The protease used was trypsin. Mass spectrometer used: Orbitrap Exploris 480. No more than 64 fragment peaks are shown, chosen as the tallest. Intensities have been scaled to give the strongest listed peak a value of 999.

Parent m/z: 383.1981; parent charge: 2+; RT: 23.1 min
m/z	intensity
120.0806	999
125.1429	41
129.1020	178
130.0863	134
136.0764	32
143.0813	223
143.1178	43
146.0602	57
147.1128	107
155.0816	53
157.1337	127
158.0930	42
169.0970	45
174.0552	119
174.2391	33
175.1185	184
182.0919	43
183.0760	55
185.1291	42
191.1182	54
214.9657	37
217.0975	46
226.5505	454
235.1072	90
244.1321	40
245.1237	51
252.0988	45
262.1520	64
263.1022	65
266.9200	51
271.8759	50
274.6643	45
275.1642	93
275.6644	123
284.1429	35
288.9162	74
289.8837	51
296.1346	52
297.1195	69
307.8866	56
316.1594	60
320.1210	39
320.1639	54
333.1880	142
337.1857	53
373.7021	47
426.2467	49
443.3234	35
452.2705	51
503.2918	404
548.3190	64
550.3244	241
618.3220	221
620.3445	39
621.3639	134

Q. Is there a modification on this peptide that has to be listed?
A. Nope.

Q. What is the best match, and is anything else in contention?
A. FDGIASR
Conf.: 99%
Runners-up: none found

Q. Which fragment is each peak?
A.
175.1185 → y1
262.1520 → y2
333.1880 → y3
503.2918 → y5
618.3220 → y6
263.1022 → b2
320.1210 → b3
158.0930 → y1-NH3
245.1237 → y2-NH3
316.1594 → y3-NH3
235.1072 → a2
157.1337 → internal-IA-CO
185.1291 → internal-IA
120.0806 → immonium F

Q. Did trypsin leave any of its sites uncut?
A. There are none.

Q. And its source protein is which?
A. glutamate--tRNA ligase (FOMPIDRAFT_1025810, S8DS14, Fomitopsis schrenkii), residues 295 to 301.

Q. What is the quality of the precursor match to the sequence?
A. The mass error is -0.1 ppm, as the calculated m/z is 383.1981.